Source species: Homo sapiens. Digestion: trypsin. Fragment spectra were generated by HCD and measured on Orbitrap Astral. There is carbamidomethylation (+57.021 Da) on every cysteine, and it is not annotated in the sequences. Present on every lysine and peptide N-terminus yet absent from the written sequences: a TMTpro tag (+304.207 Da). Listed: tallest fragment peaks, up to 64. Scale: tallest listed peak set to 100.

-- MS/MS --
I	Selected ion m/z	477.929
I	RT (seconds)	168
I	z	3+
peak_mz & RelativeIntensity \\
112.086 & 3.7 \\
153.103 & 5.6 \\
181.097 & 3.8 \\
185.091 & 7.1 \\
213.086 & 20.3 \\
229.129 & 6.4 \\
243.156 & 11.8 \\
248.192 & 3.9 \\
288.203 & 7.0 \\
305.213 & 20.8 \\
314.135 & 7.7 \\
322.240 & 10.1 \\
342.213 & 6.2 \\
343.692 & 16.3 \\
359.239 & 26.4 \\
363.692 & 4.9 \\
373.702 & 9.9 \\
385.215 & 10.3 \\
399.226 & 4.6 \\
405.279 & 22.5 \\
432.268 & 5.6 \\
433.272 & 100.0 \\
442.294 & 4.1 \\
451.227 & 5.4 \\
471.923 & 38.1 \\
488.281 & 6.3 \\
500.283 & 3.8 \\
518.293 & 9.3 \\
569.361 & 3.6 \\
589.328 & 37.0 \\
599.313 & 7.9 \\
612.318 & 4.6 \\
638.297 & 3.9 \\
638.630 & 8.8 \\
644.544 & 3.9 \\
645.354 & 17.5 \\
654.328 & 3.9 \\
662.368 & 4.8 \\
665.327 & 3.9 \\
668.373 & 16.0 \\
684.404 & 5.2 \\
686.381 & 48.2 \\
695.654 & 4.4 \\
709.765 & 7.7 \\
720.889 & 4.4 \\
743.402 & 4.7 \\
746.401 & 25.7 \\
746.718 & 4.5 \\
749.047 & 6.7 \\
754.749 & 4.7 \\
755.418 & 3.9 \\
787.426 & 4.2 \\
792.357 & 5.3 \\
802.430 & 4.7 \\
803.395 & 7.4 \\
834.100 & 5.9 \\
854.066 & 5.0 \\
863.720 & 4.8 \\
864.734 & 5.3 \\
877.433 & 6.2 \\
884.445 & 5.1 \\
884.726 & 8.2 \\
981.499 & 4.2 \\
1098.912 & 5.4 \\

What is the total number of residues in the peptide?
The peptide is 10 residues long.

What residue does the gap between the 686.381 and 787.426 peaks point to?
gap=101.045; residue=threonine (T); residue mass=101.048

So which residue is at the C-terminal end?
Alanine, written A.

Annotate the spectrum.
359.239 y3
488.281 y4
589.328 y5
686.381 y6
343.692 y6^2
787.426 y7
433.272 b1
645.354 b3
746.401 b4
229.129 y2-NH3
342.213 y3-NH3
668.373 y6-H2O
385.215 y7-H2O^2
884.445 y8-H2O
981.499 y9-H2O
405.279 a1
471.923 precursor-H2O^3
185.091 PD-CO internal
213.086 PD internal
314.135 PDT internal
500.283 TELR internal
112.086 Imm-R-NH3
305.213 tag ion

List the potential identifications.
QPDTPTELRA
Confidence in the match: high

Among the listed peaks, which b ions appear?
b1, b3 and b4.

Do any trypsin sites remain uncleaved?
1, located after R9.

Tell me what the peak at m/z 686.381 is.
m/z: 686.381 | Ion: y6 | Description: the last 6 residues (PTELRA), charge 1+